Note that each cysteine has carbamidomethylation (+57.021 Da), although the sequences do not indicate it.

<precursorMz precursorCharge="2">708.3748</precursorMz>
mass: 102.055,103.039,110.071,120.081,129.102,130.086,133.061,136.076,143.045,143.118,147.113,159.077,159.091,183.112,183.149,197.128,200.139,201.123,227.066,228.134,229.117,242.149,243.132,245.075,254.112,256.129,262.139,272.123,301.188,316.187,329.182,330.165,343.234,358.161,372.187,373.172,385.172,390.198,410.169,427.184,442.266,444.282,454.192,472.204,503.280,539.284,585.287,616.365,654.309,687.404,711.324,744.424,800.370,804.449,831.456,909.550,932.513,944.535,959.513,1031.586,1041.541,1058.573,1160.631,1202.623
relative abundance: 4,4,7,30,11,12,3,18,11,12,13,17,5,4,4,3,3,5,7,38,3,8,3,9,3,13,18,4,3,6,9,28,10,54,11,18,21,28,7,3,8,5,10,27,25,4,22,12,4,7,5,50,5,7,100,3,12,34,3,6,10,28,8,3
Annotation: 147.11 is y1, 262.14 is y2, 390.20 is y3, 503.28 is y4, 616.37 is y5, 687.40 is y6, 744.42 is y7, 831.46 is y8, 944.54 is y9, 1058.57 is y10, 245.08 is b2, 358.16 is b3, 472.20 is b4, 585.29 is b5, 800.37 is b8, 129.10 is y1-H2O, 130.09 is y1-NH3, 372.19 is y3-H2O, 373.17 is y3-NH3, 1041.54 is y10-NH3, 227.07 is b2-H2O, 454.19 is b4-H2O, 654.31 is b6-H2O, 711.32 is b7-H2O, 102.06 is a1, 330.17 is a3, 183.11 is int. LS-H2O, 200.14 is int. LN-CO, 201.12 is int. LS, 228.13 is int. LN, 229.12 is int. DL, 242.15 is int. IQ, 329.18 is int. LSGA
Candidate sequences: {"(fo)-TDLNLSGALIQDK": "85%"}
Elemental formula: C60H102N16O23 | Calculated monoisotopic mass: 1414.7304 Da | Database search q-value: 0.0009 | Measured neutral mass: 1414.735 Da | Stretches of unproven order: T1-D2

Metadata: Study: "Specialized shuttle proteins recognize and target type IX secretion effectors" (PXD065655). The sample is from Flavobacterium johnsoniae. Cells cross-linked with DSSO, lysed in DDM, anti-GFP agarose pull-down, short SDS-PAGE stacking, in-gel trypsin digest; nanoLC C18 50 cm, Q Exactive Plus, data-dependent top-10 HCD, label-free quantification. Experimental condition: strain: CJ1827 (streptomycin-resistant derivative of ATCC 17061); material: cell lysate; medium: Casitone Yeast Extract (CYE); extract: anti-GFP co-immunoprecipitation after DSSO cross-linking. Digest: trypsin. Source instrument: Q Exactive Plus. Fragments with a clear isotope pattern were recalculated as singly charged ions.